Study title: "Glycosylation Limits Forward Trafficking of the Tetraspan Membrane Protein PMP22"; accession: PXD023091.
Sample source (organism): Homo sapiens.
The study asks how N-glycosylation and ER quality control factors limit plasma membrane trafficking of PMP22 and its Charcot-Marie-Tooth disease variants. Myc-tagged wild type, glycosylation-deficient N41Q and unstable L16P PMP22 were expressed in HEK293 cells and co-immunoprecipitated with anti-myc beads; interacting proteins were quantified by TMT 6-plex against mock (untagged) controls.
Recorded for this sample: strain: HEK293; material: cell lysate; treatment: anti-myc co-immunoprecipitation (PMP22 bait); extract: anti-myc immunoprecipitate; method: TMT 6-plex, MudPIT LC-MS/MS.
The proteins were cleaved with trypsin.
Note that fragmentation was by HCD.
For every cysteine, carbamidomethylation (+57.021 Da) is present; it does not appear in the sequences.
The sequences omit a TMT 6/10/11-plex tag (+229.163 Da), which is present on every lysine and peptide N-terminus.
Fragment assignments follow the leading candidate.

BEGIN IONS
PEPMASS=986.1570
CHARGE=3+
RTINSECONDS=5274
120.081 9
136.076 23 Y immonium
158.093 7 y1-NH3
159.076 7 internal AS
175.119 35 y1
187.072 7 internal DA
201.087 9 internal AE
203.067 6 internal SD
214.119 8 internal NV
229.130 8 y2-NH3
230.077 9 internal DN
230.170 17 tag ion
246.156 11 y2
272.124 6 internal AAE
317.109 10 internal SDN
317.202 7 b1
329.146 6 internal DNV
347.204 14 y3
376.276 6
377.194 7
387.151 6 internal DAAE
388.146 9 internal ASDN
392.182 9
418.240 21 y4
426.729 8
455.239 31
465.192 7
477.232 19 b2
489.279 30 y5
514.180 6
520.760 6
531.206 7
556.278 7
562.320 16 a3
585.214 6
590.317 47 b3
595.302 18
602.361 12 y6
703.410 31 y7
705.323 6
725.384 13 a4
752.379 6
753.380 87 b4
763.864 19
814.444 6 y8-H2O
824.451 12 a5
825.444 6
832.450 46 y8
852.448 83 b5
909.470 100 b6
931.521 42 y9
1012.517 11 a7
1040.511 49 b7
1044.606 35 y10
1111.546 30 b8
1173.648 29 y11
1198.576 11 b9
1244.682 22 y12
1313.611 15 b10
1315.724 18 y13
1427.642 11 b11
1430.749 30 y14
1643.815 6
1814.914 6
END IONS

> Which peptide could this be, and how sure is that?
SCLYVGMASDNVDAAELVETIAATAR (99%)